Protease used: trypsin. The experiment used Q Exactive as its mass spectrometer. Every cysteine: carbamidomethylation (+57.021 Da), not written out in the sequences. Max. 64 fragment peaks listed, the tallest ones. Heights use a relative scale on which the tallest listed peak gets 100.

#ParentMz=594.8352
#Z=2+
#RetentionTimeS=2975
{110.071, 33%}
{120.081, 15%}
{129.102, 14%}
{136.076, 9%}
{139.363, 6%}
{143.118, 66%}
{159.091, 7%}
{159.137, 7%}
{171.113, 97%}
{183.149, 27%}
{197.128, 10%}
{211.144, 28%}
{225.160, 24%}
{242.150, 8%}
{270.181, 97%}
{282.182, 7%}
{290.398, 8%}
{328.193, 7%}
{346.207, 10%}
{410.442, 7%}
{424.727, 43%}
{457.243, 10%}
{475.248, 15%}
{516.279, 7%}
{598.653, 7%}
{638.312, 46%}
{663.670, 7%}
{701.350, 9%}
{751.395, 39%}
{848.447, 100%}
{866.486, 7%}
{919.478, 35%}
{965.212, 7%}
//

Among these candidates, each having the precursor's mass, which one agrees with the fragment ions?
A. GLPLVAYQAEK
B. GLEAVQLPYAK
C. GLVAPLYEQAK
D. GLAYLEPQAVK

Candidate C.

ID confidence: very strong, 99%
Explained peaks: 346.21 y3, 475.25 y4, 638.31 y5, 751.40 y6, 848.45 y7, 424.73 y7++, 919.48 y8, 171.11 b2, 270.18 b3, 129.10 y1-H2O, 457.24 y4-H2O, 143.12 a2, 183.15 PL-CO internal, 211.14 PL internal, 282.18 APL internal, 136.08 imm Y